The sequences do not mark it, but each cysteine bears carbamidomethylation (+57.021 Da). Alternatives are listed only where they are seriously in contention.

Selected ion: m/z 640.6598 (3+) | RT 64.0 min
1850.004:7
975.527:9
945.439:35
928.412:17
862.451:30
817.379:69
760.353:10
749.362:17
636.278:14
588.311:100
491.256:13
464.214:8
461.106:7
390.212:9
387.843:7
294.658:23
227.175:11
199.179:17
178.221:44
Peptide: IIK(+114.04)DFMIQGGDPTGTGR, very high
PTMs: a diglycine remnant of ubiquitin on K3 | Calculated mass: 1918.9571 Da | Backbone bonds with an ion: 8 of 16 | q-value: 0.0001 | Species: Homo sapiens | Order not shown by the fragments: K3-M6, G10-D11, G14-R17
Fragment annotation:
ion	m/z
y4	390.212
y5	491.256
y6	588.311
y6(2+)	294.658
y8	760.353
y9	817.379
y10	945.439
b2	227.175
b6	862.451
b7	975.527
y10-17	928.412
y10-18(2+)	464.214
a2	199.179
K(+114.04)DFM internal	636.278

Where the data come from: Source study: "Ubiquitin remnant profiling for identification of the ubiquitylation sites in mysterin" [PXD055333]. Sample organism: Homo sapiens. The sample: strain: HEK293T; material: cells; genotype: mysterin RING finger and RZ finger mutant (H4014N/H4509A) overexpression; extract: K-ε-GG ubiquitin remnant peptide enrichment. The enzyme used for digestion was trypsin. The mass spectrometer used was Orbitrap Fusion Lumos, with HCD as the fragmentation method.